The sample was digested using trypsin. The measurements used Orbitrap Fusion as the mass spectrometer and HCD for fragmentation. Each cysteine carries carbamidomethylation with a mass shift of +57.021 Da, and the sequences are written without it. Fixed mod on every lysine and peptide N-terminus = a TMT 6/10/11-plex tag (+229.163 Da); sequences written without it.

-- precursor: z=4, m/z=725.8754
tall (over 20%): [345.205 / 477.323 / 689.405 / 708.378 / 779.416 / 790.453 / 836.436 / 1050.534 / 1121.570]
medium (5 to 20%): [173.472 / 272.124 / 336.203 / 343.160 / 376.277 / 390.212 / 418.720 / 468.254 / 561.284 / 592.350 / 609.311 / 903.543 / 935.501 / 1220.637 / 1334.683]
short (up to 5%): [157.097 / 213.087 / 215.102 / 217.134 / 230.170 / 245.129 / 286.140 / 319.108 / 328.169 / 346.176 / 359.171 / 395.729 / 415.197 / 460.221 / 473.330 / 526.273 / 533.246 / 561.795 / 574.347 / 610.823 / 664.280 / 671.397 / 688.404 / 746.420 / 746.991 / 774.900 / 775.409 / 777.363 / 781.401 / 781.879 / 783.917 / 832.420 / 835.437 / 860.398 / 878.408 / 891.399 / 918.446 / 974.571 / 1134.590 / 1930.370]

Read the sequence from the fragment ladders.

Precursor m/z 725.8754, charge 4+, neutral mass 2899.472 Da.

The y ions, taken from the C-terminus, build up from water plus a proton (19.018):
y1 376.277: +357.259 = K(+229.16)
y2 477.323: +101.046 = T
y3 592.350: +115.027 = D
y4 689.405: +97.055 = P
y5 790.453: +101.048 = T
y6 903.543: +113.090 = L/I
y7 974.571: +71.028 = A
y8 1134.590: +160.019 = C(+57.02)
Gap between the last y ion and the whole peptide (MH+): 1765.89 = a stretch of undetermined residues

b ladder, read from the N-terminal end, beginning with a proton (1.007):
b(n) 609.311: +608.304 = a stretch of undetermined residues
b(n) 708.378: +99.067 = V
b(n) 779.416: +71.038 = A
b(n) 836.436: +57.020 = G
b(n) 935.501: +99.065 = V
b(n) 1050.534: +115.033 = D
b(n) 1121.570: +71.036 = A
b(n) 1220.637: +99.067 = V
b(n) 1334.683: +114.046 = N

The complement of y 1134.590 lies 432.21 from b 1334.683: a stretch of undetermined residues

Together the steps give [608.304]VAGVDAVN[432.21]CALTPDTK, with each open stretch written as its mass. L is written for L/I.

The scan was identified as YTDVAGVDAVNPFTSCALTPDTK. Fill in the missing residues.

608.304: [+229.1629]-YTD, 608.301 by calculation
432.21: PFTS, 432.201 by calculation
Calculated mass 2899.468 Da; observed 2899.472 Da.

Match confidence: confident, 99%
Labelled peaks:
| m/z | ion |
|---|---|
| 157.097 | internal GV |
| 213.087 | internal PD |
| 215.102 | internal DV |
| 217.134 | internal PF-CO |
| 230.170 | tag ion |
| 245.129 | internal PF |
| 272.124 | internal GVD |
| 286.140 | internal DVA |
| 319.108 | internal SCA |
| 328.169 | internal PFT-H2O |
| 336.203 | y4-H2O++ |
| 343.160 | internal DVAG |
| 345.205 | y4++ |
| 346.176 | internal PFT |
| 359.171 | internal NPF |
| 376.277 | y1 |
| 395.729 | y5++ |
| 460.221 | internal NPFT |
| 477.323 | y2 |
| 574.347 | y3-H2O |
| 592.350 | y3 |
| 609.311 | b3 |
| 664.280 | internal PFTSCA |
| 671.397 | y4-H2O |
| 689.405 | y4 |
| 708.378 | b4 |
| 774.900 | y12-H2O++ |
| 779.416 | b5 |
| 783.917 | y12++ |
| 790.453 | y5 |
| 832.420 | y13-NH3++ |
| 836.436 | b6 |
| 903.543 | y6 |
| 935.501 | b7 |
| 974.571 | y7 |
| 1050.534 | b8 |
| 1121.570 | b9 |
| 1134.590 | y8 |
| 1220.637 | b10 |
| 1334.683 | b11 |